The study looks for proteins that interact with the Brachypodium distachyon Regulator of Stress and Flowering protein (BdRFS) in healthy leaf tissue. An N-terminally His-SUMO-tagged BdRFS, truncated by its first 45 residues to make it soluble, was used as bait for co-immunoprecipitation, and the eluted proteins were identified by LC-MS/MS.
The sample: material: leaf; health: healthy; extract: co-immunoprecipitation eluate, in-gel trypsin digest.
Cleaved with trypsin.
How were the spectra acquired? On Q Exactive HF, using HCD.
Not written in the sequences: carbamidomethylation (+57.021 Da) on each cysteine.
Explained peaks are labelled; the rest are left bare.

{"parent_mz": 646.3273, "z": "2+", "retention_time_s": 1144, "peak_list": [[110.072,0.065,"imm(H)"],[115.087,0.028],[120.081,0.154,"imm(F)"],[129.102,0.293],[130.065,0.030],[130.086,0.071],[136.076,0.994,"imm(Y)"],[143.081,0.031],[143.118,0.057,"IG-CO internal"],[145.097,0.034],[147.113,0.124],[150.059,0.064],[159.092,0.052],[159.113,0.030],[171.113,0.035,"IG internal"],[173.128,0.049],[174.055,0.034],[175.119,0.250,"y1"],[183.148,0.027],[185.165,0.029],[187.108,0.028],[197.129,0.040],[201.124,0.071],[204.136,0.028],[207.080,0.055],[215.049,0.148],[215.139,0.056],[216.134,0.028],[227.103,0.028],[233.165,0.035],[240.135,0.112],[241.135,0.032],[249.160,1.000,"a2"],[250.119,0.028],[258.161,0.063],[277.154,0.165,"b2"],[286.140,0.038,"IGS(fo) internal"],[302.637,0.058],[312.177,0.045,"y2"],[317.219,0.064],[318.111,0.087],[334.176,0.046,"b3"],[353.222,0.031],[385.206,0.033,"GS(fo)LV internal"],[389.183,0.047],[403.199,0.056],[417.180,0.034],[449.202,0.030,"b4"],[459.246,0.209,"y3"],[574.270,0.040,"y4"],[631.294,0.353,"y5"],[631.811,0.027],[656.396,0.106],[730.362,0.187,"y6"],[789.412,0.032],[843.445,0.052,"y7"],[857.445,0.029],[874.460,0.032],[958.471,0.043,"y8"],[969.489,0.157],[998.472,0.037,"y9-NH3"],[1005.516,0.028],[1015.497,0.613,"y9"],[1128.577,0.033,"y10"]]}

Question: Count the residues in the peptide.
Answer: Peptide length = 11 residues.

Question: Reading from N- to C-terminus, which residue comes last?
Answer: Arginine, written R.

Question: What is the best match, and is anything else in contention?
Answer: YIGS(fo)LVGDFHR
Match probability: 90%

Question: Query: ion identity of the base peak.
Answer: Peak m/z 249.160 -> a2: the first 2 residues (YI), charge 1+, minus CO.

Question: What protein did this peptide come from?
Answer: Fructose-1,6-bisphosphatase, chloroplastic (LOC100840857, A0A2K2DTT5), residues 381 to 391.

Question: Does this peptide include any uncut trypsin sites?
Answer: Missed cleavages: none.

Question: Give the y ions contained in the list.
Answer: y1, y2, y3, y4, y5, y6, y7, y8, y9 and y10.